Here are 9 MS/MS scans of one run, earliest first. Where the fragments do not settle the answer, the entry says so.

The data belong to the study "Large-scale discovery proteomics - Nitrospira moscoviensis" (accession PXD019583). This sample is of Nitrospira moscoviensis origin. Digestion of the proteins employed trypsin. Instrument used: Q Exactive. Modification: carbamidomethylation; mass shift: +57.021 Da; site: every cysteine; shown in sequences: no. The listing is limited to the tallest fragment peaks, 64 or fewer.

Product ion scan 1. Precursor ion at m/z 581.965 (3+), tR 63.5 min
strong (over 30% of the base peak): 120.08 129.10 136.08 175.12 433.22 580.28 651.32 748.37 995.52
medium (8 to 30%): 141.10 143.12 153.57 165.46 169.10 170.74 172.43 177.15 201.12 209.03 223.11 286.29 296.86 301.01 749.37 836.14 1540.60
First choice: KLLFNYTDPAFSNGR via the M+1 peak (90%)
Calculated monoisotopic mass: 1741.8788 Da
Source protein: Putative Surface antigen D15 (NITMOv2_0725, A0A0K2G862)
Matched peaks:
120.08: imm(F)
136.08: imm(Y)
141.10: PA-CO internal
169.10: PA internal
175.12: y1
433.22: y4
580.28: y5
651.32: y6
748.37: y7
995.52: b8

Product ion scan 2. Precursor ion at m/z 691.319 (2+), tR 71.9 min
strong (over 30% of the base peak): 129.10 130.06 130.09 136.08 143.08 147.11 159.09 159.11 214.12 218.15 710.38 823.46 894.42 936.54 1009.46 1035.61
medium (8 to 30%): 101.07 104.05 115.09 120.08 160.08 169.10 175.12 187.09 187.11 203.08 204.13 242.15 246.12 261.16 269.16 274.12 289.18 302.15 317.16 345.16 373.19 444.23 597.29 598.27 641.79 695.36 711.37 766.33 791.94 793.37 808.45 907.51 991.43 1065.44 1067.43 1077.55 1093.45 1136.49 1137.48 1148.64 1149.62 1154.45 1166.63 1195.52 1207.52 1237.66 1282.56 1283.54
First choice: no peptide assigned

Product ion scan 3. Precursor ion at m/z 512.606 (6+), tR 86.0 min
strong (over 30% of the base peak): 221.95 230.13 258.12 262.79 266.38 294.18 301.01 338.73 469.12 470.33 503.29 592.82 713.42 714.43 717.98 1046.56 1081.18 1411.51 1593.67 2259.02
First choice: AWPTMKPLLDAANHAVLGHGFEPLKAER via the M+1 peak (60%)
Matched peaks:
230.13: a2
258.12: b2
503.29: y4
713.42: y6
1046.56: y9

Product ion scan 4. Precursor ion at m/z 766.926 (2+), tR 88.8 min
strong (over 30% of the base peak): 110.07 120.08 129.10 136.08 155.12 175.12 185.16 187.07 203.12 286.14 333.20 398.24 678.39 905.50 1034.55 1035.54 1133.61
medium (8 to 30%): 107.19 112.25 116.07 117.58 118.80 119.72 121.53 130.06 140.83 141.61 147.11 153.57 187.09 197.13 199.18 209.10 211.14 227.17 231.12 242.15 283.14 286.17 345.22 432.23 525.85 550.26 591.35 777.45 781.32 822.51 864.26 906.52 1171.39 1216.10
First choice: GEVLVEQVSFVLGR via the M+1 peak (99%)
Calculated monoisotopic mass: 1530.8406 Da
Source protein: Magnesium transport protein CorA (corA, A0A0K2GKM9)
Matched peaks:
120.08: imm(F)
175.12: y1
187.07: b2
286.14: b3
345.22: y3
591.35: y5
678.39: y6
777.45: y7
905.50: y8
1034.55: y9
1133.61: y10

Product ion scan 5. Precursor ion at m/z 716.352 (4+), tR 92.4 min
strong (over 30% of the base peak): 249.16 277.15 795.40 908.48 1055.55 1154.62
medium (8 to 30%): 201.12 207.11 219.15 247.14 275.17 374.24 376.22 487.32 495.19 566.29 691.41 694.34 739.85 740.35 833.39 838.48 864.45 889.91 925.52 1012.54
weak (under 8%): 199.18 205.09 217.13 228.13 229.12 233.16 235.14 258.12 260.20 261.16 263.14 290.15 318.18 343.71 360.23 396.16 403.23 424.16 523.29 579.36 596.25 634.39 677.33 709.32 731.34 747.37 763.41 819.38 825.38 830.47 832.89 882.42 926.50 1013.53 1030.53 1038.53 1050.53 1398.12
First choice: NDGHATINGLRVDDWNASSFGFLVGAK via the M+1 peak (99%)
Calculated monoisotopic mass: 2860.3893 Da
Source protein: Outer membrane protein beta-barrel domain-containing protein (NITMOv2_0306, A0A0K2G798)
Matched peaks:
201.12: y2-NH3
228.13: VGA internal
275.17: y3
318.18: GFL internal
360.23: FLV internal
374.24: y4
396.16: a4
424.16: b4
487.32: y5
495.19: b5
566.29: b11-H2O²⁺
596.25: b6
634.39: y6
691.41: y7
709.32: b7
731.34: b14-NH3²⁺
739.85: b14²⁺
740.35: b14²⁺ 13C
832.89: b15²⁺
833.39: b15²⁺ 13C
838.48: y8
889.91: b16²⁺
908.48: y9-NH3
925.52: y9
1012.54: y10

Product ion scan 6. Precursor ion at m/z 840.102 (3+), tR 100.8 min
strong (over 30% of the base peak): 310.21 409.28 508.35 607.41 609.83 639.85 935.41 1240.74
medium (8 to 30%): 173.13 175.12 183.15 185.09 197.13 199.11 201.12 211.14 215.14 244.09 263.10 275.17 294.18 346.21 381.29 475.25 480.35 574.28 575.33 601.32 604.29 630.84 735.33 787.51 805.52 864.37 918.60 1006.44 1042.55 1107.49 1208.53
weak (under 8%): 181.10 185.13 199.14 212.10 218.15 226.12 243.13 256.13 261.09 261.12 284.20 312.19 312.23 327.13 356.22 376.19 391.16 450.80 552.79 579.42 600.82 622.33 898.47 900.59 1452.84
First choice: VPLVVVPTIFDQTTAAEMEEAGAK via the M+2 peak (99%)
Calculated monoisotopic mass: 2515.2880 Da
Source protein: Phosphoenolpyruvate mutase (pepM, A0A0K2G853)
Matched peaks:
181.10: PT-H2O internal
183.15: PL-CO internal
197.13: b2
199.11: PT internal
199.14: VV internal
201.12: y2-NH3
211.14: PL internal
215.14: TI internal
218.15: y2
244.09: DQ internal
261.09: EM internal
263.10: FD internal
275.17: y3
294.18: PTI-H2O internal
310.21: b3
312.19: PTI internal
312.23: LVV internal
346.21: y4
376.19: IFD internal
381.29: a4
391.16: FDQ internal
409.28: b4
475.25: y5
480.35: a5
508.35: b5
574.28: PTIFD internal
579.42: a6
604.29: y6
607.41: b6
735.33: y7
787.51: b8-H2O
805.52: b8
864.37: y8
900.59: b9-H2O
918.60: b9
935.41: y9
1006.44: y10
1107.49: y11
1208.53: y12

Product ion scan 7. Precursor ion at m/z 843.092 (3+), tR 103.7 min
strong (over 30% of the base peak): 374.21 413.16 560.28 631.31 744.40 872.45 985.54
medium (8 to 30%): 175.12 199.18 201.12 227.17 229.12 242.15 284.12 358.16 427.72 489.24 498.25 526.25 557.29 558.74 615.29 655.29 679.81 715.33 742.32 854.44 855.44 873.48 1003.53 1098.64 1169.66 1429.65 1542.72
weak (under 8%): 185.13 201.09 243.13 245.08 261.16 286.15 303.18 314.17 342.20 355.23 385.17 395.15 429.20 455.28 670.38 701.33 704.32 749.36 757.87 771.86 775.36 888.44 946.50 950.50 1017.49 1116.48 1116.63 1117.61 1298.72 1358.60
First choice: PADEIESMKDLEALLQLAADAQR (99%)
Calculated monoisotopic mass: 2526.2636 Da
Source protein: Uncharacterized protein (NITMOv2_4574, A0A0K2GK18)
Matched peaks:
175.12: y1
185.13: AL internal
199.18: LL-CO internal
201.09: EA internal
201.12: DL-CO internal
227.17: LL internal
229.12: DL internal
242.15: LQ internal
243.13: EI internal
245.08: DE internal
284.12: b3
286.15: y2-NH3
303.18: y2
314.17: LEA internal
355.23: LLQ internal
358.16: DEI internal
374.21: y3
385.17: a4
395.15: b4-H2O
413.16: b4
427.72: y8-H2O²⁺
429.20: ADEI internal
489.24: y4
498.25: a5
526.25: b5
558.74: b10²⁺
560.28: y5
615.29: b11²⁺
631.31: y6
655.29: b6
679.81: b12²⁺
715.33: b13²⁺
742.32: b7
744.40: y7
771.86: b14²⁺
854.44: y8-H2O
872.45: y8
985.54: y9
1116.48: b10
1169.66: y11
1358.60: b12
1429.65: b13
1542.72: b14

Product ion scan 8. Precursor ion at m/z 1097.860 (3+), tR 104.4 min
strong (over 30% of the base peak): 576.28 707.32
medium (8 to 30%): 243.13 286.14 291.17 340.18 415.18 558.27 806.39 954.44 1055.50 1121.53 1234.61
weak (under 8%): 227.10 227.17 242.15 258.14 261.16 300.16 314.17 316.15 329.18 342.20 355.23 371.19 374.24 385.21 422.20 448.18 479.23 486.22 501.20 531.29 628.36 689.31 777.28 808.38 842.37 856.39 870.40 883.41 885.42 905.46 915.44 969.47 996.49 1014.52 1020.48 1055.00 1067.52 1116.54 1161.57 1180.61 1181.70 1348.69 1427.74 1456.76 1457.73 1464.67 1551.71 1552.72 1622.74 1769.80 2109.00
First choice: DGLEACMVATQHMGSLQLLLTDVVMPGMSGK via the M+2 peak (90%)
Calculated monoisotopic mass: 3288.5685 Da
Source protein: histidine kinase (NITMOv2_0153, A0A0K2G6M1)
Matched peaks:
227.17: LL internal
242.15: LQ internal
243.13: LE internal
258.14: a3
286.14: b3
291.17: y3
300.16: GLE internal
314.17: LEA internal
316.15: TDV internal
329.18: SLQ internal
355.23: LQL internal
371.19: GLEA internal
415.18: b4
422.20: y4
479.23: y5
486.22: b5
558.27: y6-H2O
576.28: y6
689.31: y7-H2O
707.32: y7
777.28: b7
806.39: y8
842.37: b16-H2O²⁺
905.46: y9
1020.48: y10
1121.53: y11
1234.61: y12

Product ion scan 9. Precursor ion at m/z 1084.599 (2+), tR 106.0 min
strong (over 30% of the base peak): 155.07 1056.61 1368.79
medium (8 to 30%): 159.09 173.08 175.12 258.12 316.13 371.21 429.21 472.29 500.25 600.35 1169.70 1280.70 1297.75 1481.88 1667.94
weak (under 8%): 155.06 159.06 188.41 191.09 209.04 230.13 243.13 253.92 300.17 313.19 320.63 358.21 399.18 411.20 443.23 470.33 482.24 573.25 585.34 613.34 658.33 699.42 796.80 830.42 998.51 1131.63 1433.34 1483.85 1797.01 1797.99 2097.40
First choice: WAIEWLAQLPFLVQPTVR via the M+1 peak (99%)
Calculated monoisotopic mass: 2166.1990 Da
Source protein: Putative Universal stress protein UspA (NITMOv2_3819, A0A0K2GH77)
Matched peaks:
159.09: imm(W)
175.12: y1
230.13: a2
243.13: IE internal
258.12: b2
300.17: WL internal
313.19: LAQ internal
316.13: EW internal
358.21: y3-NH3
371.21: b3
411.20: IEW-H2O internal
429.21: IEW internal
472.29: y4
482.24: b4-H2O
500.25: b4
585.34: PFLVQ internal
600.35: y5
699.42: y6
998.51: b8
1056.61: y9
1169.70: y10
1297.75: y11
1368.79: y12
1481.88: y13
1667.94: y14
1797.01: y15